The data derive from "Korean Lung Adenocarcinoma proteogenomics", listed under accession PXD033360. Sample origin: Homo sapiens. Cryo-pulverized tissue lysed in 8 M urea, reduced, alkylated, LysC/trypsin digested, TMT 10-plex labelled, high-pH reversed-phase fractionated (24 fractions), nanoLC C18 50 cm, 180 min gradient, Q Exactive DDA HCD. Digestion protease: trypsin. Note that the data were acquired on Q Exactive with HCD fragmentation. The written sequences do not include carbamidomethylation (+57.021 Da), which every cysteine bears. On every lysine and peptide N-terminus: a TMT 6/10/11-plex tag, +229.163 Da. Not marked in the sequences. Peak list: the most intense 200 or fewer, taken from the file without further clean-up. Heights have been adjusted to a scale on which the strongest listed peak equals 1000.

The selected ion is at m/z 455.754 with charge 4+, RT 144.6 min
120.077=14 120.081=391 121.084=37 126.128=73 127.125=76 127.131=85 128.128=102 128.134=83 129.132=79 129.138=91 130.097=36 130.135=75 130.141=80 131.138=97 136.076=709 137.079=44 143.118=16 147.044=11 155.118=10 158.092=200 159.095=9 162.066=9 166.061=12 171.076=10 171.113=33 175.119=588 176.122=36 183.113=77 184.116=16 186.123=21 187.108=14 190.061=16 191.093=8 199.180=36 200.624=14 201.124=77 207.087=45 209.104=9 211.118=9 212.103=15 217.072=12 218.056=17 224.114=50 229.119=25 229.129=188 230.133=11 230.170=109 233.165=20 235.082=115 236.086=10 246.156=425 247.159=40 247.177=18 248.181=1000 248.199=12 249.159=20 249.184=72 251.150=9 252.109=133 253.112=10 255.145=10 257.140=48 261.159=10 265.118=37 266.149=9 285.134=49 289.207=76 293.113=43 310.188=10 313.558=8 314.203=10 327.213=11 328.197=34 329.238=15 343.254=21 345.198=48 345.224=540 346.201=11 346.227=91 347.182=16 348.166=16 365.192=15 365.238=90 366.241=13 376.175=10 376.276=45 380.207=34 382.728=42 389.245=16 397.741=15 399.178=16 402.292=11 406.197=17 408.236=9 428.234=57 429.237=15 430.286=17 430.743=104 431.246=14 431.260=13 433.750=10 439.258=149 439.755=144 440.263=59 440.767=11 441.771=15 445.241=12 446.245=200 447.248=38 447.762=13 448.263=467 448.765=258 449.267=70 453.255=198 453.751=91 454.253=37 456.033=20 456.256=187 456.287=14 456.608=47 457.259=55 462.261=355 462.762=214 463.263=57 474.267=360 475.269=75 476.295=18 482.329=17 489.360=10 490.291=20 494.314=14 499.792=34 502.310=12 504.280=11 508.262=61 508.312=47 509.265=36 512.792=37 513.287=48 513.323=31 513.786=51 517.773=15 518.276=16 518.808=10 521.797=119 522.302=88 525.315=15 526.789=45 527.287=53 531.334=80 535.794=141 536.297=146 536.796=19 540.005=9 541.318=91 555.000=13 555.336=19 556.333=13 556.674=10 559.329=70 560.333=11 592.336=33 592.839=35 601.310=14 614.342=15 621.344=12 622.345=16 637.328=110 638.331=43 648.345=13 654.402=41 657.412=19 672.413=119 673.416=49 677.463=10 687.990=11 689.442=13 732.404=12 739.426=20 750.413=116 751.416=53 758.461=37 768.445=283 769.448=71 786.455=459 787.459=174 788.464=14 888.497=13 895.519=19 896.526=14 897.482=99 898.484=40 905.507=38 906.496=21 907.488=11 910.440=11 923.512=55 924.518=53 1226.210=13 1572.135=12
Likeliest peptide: ESLLNHFLYEVAR
Chance of being right: 0.99
Other possibilities: n/a
Modifications: only the fixed ones
Elemental formula: C81[13C]4H131N20[15N]O23
Explained intensity: 67%
Backbone bonds with an ion: 11 of 12
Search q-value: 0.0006
Protein: Afamin (AFM, P43652)
Residues the ladder does not order: E1-S2
Marked peaks:
175.119	y1 +R
246.156	y2 +A
345.224	y3 +V
474.267	y4 +E
637.328	y5 +Y
750.413	y6 +L
897.482	y7 +F
517.773	y8++ +H
446.245	b2 +ES
559.329	b3 +L
672.413	b4 +L
786.455	b5 +N
923.512	b6 +H
462.261	b6++
535.794	b7++ +F
592.336	b8++ +L
158.092	y1-NH3
229.129	y2-NH3
327.213	y3-H2O
328.197	y3-NH3
456.256	y4-H2O
732.404	y6-H2O
428.234	b2-H2O
541.318	b3-H2O
654.402	b4-H2O
768.445	b5-H2O
905.507	b6-H2O
906.496	b6-NH3
453.255	b6-H2O++
526.789	b7-H2O++
527.287	b7-NH3++
531.334	a3
758.461	a5
895.519	a6
143.118	internal-VA-CO
171.113	internal-VA
183.113	internal-SL-H2O
201.124	internal-SL
224.114	internal-NH-CO
229.119	internal-EV
233.165	internal-FL-CO
252.109	internal-NH
257.140	internal-HF-CO
261.159	internal-FL
265.118	internal-YE-CO
285.134	internal-HF
293.113	internal-YE
365.192	internal-LNH
399.178	internal-NHF
406.197	internal-LYE
120.081	immonium F
136.076	immonium Y
230.170	whole tag
126.128	reporter ion
127.125	reporter ion
127.131	reporter ion
128.128	reporter ion
128.134	reporter ion
129.132	reporter ion
129.138	reporter ion
130.135	reporter ion
130.141	reporter ion
131.138	reporter ion
121.084	immonium F 13C
137.079	immonium Y 13C
159.095	y1-NH3 13C
176.122	y1 13C
184.116	internal-SL-H2O 13C
230.133	y2-NH3 13C
247.159	y2 13C
253.112	internal-NH 13C
346.227	y3 13C
429.237	b2-H2O 13C
447.248	b2 13C
457.259	y4-H2O 13C
462.762	b6++ 13C
463.263	b6++ 13C2
475.269	y4 13C
518.276	y8++ 13C
536.297	b7++ 13C
536.796	b7++ 13C2
560.333	b3 13C
592.839	b8++ 13C
638.331	y5 13C
673.416	b4 13C
751.416	y6 13C
769.448	b5-H2O 13C
787.459	b5 13C
788.464	b5 13C2
896.526	a6 13C
898.484	y7 13C
924.518	b6 13C